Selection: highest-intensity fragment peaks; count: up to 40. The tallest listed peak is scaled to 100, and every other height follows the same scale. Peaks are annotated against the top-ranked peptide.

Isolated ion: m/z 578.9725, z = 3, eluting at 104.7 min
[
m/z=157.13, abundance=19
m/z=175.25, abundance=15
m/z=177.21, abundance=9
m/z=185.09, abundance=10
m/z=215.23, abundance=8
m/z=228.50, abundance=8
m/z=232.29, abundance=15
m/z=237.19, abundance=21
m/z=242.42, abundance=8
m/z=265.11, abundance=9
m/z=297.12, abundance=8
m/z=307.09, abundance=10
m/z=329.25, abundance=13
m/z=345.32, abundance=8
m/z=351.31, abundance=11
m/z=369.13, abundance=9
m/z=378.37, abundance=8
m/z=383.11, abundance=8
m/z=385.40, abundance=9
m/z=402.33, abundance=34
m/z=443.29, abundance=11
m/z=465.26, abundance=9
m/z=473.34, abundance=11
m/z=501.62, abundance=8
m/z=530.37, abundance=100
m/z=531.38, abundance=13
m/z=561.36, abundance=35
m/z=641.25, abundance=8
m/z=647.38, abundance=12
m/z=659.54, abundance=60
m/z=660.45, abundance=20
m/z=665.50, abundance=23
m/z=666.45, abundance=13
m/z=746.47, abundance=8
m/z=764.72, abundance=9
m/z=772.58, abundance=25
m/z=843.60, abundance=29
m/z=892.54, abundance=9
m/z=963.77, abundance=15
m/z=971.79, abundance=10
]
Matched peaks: 175.25 y(1), 232.29 y(2), 345.32 y(3), 402.33 y(4), 473.34 y(5), 530.37 y(6), 659.54 y(7), 772.58 y(8), 843.60 y(9), 971.79 y(10), 265.11 b(2), 465.26 b(4), 665.50 b(6), 892.54 b(8), 963.77 b(9), 215.23 y(2)-NH3, 385.40 y(4)-NH3, 647.38 b(6)-H2O, 746.47 b(7)-H2O, 237.19 a(2) or y(5)++, 531.38 y(6) iso1, 660.45 y(7) iso1, 666.45 b(6) iso1
Rank 1: YTEASLVQALEGAGIGR (prob. 99%)
Modifications: none
Elemental formula: C75H123N21O26
Monoisotopic mass: 1733.8948 Da
Precursor mass error: +0.5 ppm
Explained intensity: 71%
Bond coverage: 13 of 16
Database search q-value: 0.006
Source protein: DNA topoisomerase 1 (topA, Q9RUL0)
Location: 546-562
Protein's organism: Deinococcus radiodurans
Measured neutral mass: 1733.896 Da
Order not fixed by the main ion series: Y1-T2, E3-A4, S5-L6

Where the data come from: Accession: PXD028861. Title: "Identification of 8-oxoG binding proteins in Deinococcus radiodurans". Taxonomy: Deinococcus radiodurans R1 = ATCC 13939 = DSM 20539. Sample conditions: strain: R1 (ATCC 13939); material: whole-cell lysate; genotype: wild type; treatment: 8-oxoG-modified RNA bait; medium: TGY; time: harvested at OD600 0.8; extract: RNA affinity pull-down eluate. For digestion, trypsin was used. MS2 fragmentation method: HCD. The fragment scans are low resolution (about ±0.5 m/z).